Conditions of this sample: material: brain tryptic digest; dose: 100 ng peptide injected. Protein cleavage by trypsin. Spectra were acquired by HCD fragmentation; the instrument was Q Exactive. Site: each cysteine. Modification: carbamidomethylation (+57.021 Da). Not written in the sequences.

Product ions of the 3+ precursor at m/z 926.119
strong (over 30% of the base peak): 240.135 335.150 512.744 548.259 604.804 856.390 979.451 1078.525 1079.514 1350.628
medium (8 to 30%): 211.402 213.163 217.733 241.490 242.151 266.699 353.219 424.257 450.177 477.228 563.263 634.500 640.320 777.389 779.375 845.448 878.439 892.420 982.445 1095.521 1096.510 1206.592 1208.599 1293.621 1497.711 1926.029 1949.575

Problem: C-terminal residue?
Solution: Arginine [R].

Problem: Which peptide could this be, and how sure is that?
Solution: M(ox)PGTDAPGIPAALAFGSQVSDTLLDCR
ID confidence: 98%
Alternatives: none

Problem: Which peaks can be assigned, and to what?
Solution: y_2+ = 335.150 | y_3+ = 450.177 | y_4+ = 563.263 | y_6+ = 777.389 | y_7+ = 892.420 | y_8+ = 979.451 | y_9+ = 1078.525 | y_10+ = 1206.592 | y_11+ = 1293.621 | y_12+ = 1350.628 | y_13+ = 1497.711 | b_9+ = 856.390 | b_12+ = 1095.521 | b_13+ = 1208.599 | int PAA = 240.135 | int IPAA = 353.219 | int PAALA = 424.257

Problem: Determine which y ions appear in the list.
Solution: y2, y3, y4, y6, y7, y8, y9, y10, y11, y12 and y13.